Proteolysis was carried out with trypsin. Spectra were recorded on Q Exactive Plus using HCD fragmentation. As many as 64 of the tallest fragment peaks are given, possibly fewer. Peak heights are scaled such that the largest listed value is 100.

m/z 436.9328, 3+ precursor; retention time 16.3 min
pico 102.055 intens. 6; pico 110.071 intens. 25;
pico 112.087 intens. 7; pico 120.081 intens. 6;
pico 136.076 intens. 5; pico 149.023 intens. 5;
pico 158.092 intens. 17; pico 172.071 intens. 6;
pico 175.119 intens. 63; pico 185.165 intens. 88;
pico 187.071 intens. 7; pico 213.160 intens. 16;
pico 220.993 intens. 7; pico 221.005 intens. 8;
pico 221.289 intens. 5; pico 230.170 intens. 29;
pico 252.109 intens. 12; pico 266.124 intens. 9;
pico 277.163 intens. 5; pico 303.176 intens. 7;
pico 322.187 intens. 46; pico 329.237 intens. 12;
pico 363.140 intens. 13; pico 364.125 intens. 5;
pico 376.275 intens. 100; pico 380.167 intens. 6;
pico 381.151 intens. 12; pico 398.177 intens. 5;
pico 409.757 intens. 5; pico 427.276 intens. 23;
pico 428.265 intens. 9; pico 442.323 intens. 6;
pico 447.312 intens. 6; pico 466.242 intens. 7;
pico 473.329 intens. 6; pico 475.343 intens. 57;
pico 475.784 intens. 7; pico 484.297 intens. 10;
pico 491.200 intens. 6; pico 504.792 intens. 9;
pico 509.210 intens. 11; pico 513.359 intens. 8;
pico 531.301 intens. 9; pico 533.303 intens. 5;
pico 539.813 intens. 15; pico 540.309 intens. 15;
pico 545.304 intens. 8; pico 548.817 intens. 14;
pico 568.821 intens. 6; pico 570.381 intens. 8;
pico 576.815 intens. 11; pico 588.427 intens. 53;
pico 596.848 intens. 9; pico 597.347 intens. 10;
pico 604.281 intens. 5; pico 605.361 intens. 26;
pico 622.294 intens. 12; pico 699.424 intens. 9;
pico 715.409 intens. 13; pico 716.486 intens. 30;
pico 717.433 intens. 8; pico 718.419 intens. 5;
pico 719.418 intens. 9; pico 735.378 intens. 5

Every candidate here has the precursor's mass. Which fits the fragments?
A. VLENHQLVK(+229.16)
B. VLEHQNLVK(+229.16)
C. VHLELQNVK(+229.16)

Option A.

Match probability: 99%
Fragment annotation: 102.055 = immonium E | 110.071 = immonium H | 185.165 = a2+ | 213.160 = b2+ | 230.170 = cleaved tag | 252.109 = internal NH | 266.124 = internal HQ | 363.140 = internal ENH-H2O | 376.275 = y1+ | 380.167 = internal NHQ | 381.151 = internal ENH | 427.276 = y5++ | 475.343 = y2+ | 475.784 = y6-NH3++ | 484.297 = y6++ | 509.210 = internal ENHQ | 539.813 = y7-H2O++ | 540.309 = y7-NH3++ | 548.817 = y7++ | 588.427 = y3+ | 596.848 = y8-NH3++ | 597.347 = y8-NH3++ isotope | 605.361 = y8++ | 716.486 = y4+